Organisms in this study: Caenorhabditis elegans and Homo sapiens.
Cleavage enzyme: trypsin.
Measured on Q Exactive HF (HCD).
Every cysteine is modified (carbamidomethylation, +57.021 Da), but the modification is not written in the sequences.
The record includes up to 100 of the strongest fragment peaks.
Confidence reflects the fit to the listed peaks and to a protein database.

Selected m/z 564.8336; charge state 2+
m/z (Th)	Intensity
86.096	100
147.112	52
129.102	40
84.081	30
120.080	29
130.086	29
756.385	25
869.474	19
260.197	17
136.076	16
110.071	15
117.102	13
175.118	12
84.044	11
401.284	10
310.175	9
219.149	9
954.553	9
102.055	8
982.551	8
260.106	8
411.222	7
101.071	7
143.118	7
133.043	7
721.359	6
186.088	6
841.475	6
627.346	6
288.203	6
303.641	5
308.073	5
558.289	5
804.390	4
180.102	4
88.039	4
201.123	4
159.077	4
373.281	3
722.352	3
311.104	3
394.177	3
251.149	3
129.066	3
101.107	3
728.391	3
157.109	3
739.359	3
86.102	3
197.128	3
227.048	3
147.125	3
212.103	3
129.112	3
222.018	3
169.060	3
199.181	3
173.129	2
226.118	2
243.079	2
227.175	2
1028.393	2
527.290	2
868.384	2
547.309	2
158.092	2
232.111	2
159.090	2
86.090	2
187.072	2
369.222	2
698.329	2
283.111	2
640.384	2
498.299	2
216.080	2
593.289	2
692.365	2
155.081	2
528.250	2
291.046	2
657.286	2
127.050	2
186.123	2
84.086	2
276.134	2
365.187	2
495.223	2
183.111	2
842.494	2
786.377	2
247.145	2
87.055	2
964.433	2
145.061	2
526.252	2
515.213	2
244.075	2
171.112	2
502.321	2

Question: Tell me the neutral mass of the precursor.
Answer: It comes to 1127.653 Da, via (m/z − 1.00728) × 2.

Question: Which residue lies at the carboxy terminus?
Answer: K (lysine).

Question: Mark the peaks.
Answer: y1 +K 147.112 | y2 +L 260.197 | y3 +L 373.281 | y4 +E 502.321 | b4 498.299 | b5 +E 627.346 | b6 +E 756.385 | b7 +L 869.474 | b8 +L 982.551 | y1-H2O 129.102 | y1-NH3 130.086 | y7-H2O 841.475 | y8-H2O 954.553 | b6-NH3 739.359 | a1 129.112 | a6 728.391 | internal LL-CO 199.181 | internal LL 227.175 | E-H2O immonium 84.044 | K-NH3 immonium 84.081 | L/I immonium 86.096 | K immonium 101.107 | E immonium 102.055

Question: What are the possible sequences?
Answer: RLVEEELLK (95%)
Probable co-eluting peptide: VCM(ox)YFTYK (2+, m/z 564.25): b2 260.106 | y2 310.175 | y3 411.222 | y4 558.289 | y5 721.359 | y6 868.384